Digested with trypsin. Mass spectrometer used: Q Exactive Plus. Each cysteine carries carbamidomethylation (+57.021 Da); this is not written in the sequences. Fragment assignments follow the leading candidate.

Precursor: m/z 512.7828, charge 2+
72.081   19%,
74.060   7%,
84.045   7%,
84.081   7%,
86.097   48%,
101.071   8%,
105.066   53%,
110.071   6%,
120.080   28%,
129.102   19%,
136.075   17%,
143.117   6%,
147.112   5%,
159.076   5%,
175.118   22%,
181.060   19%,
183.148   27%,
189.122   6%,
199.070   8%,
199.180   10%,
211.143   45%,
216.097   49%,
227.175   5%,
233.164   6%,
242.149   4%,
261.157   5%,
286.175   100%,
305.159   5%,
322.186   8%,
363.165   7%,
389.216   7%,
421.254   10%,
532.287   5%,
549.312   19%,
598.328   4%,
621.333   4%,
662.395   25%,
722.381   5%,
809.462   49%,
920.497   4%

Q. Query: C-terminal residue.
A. R = arginine.

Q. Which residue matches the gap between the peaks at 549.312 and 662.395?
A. The gap comes to 113.083. The residue that fits is leucine or isoleucine (L/I), residue mass 113.084.

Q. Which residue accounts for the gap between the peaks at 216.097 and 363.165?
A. A gap of 147.068 fits phenylalanine (F), residue mass 147.068.

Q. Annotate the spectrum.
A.
175.118 y1
322.186 y2
421.254 y3
549.312 y4
662.395 y5
809.462 y6
216.097 b2
363.165 b3
305.159 y2-NH3
532.287 y4-NH3
920.497 y7-NH3
199.070 b2-NH3
233.164 internal FL-CO
242.149 internal LQ
261.157 internal FL
389.216 internal QFL
72.081 immonium V
84.045 immonium Q-NH3
86.097 immonium L/I
101.071 immonium Q
120.080 immonium F

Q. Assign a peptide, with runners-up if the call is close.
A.
  SQFLQVFR, confident, 99%